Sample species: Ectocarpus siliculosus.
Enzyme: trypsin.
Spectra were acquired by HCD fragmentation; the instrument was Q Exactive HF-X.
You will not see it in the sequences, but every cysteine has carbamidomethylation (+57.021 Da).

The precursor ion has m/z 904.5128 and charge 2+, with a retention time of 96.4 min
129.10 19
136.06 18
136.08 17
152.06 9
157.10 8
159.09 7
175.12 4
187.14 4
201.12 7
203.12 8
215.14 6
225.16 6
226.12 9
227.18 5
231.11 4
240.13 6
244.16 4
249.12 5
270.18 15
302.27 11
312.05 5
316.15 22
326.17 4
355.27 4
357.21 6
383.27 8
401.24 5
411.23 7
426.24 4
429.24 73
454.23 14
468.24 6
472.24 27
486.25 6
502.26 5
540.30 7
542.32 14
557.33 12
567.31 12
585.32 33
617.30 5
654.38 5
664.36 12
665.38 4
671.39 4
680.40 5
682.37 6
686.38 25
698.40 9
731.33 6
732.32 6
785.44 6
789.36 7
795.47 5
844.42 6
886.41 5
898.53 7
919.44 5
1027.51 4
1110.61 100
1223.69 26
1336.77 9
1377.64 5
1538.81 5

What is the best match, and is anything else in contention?
GVISDILPDLVGSLPQGK (confidence 99%)

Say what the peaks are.
- a2+, 129.10
- b2+, 157.10
- IS internal, 201.12
- PQ internal, 226.12
- IL internal, 227.18
- b3+, 270.18
- ISD internal, 316.15
- LPD internal, 326.17
- b4+, 357.21
- y4-H2O+, 411.23
- SLPQ internal, 426.24
- y4+, 429.24
- b5-H2O+, 454.23
- b5+, 472.24
- y5+, 542.32
- a6+, 557.33
- b6-H2O+, 567.31
- b6+, 585.32
- b7-H2O+, 680.40
- y7+, 686.38
- b7+, 698.40
- y8+, 785.44
- b8+, 795.47
- y9+, 898.53
- y11+, 1110.61
- y12+, 1223.69
- y13+, 1336.77
- y15+, 1538.81

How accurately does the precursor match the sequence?
The computed m/z is 904.5118; the error is therefore +1.1 ppm.

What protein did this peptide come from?
Uncharacterized protein (Esi_0283_0013, D8LK88), residues 873 to 890.

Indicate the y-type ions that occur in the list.
y4, y5, y7, y8, y9, y11, y12, y13 and y15.